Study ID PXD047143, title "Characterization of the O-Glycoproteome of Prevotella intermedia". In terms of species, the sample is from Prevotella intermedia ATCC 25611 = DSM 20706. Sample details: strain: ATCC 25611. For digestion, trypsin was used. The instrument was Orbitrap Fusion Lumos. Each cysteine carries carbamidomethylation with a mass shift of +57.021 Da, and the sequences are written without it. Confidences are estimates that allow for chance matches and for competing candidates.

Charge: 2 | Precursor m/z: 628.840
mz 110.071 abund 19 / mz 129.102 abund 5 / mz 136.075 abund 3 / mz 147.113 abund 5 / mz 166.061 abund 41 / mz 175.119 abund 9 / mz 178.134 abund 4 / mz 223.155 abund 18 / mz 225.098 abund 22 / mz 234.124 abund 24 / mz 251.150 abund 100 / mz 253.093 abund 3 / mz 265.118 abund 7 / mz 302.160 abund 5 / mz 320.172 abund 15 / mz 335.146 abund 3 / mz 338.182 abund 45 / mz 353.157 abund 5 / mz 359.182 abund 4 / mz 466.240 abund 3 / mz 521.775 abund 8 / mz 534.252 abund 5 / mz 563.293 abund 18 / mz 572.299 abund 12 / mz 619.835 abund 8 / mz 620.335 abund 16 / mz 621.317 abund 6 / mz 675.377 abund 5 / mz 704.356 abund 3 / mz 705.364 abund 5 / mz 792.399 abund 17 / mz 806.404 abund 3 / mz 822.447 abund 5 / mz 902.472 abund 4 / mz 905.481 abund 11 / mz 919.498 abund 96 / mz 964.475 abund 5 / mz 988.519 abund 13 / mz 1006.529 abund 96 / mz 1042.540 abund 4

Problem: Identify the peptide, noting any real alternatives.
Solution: IHSPFAQSTIR (confidence 99%)

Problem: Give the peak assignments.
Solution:
251.150	b2
919.498	y8
1006.529	y9
338.182	b3
225.098	int HS
110.071	immonium H
223.155	a2
563.293	y10-H2O^2+
320.172	b3-H2O
988.519	y9-H2O
572.299	y10^2+
175.119	y1
619.835	parent-H2O^2+
675.377	y6
822.447	y7
902.472	y8-NH3

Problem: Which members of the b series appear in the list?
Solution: b2 and b3.

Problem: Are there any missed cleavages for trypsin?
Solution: The peptide contains none.

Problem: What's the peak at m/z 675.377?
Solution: The ion y6 accounts for m/z 675.377: the last 6 residues (AQSTIR), charge 1+.

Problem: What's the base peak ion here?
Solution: mz=251.150; ion=b2; description=the first 2 residues (IH), charge 1+